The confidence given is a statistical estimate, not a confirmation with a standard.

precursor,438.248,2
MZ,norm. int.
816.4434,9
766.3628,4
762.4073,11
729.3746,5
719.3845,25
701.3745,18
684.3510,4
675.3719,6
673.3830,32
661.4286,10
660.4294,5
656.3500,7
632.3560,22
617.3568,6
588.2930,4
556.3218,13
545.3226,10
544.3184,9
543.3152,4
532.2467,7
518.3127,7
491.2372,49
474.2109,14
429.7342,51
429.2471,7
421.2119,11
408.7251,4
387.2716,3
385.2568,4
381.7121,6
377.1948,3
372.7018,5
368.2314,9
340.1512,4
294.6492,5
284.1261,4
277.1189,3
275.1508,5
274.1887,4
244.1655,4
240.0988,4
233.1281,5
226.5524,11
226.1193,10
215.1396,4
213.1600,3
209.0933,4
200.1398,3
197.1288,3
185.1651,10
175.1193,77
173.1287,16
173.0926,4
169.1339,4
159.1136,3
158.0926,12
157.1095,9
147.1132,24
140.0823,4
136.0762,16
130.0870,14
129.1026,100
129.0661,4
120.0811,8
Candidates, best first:
  RYGNPLR - firm
PTMs: none
Elemental formula: C38H62N14O10
Explained intensity: 45%
Backbone bonds with an ion: 6 of 6
Protein: DUF3242 domain-containing protein (Ferpe_1756, H9UE66)
Protein positions: 103-109
Neutral mass: 874.481 Da
Ion assignments: imm. Y (136.0762), y1-H2O (157.1095), y1-NH3 (158.0926), y1 (175.1193), b5++ (294.6492), y3-NH3 (368.2314), b3 (377.1948), y3 (385.2568), precursor-NH3++ (429.7342), b4-NH3 (474.2109), b4 (491.2372), y5 (556.3218), b5 (588.2930), a6 (673.3830), b6-NH3 (684.3510), b6 (701.3745), y6 (719.3845)

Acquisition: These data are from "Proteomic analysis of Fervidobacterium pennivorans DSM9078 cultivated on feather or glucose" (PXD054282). Source species: Fervidobacterium pennivorans DSM 9078. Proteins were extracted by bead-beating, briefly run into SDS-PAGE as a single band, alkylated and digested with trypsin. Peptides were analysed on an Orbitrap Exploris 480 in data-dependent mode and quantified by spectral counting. Recorded for this sample: strain: DSM 9078; genome: CP003260. The digesting enzyme was trypsin. Acquired on Orbitrap Exploris 480.